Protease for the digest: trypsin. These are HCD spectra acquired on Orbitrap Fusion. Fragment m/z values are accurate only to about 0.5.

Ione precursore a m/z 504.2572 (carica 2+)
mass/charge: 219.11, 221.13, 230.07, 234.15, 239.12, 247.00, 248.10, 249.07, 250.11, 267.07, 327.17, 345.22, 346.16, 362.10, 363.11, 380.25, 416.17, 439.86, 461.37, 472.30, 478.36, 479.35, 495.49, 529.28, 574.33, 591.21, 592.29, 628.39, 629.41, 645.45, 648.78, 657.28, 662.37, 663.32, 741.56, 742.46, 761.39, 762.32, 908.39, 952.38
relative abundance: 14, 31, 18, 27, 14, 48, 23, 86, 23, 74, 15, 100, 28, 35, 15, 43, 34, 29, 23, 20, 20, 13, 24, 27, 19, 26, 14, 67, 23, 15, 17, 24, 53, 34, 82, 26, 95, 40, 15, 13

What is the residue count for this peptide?
Its length is 9 residues.

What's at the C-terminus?
K (lysine).

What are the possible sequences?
{"VM[+15.9949]VAIDESK": "99%"}

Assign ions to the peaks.
219.11	a2
234.15	y2
247.00	b2
495.49	parent-H2O++
591.21	y5
645.45	b6
662.37	y6
761.39	y7
762.32	y7 isotope
908.39	y8

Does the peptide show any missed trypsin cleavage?
No, none.

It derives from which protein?
(thale cress) hypothetical protein (At3g58450, A0A384KMS3), residues 32 to 40; the same sequence is also encoded elsewhere (other genes: 2).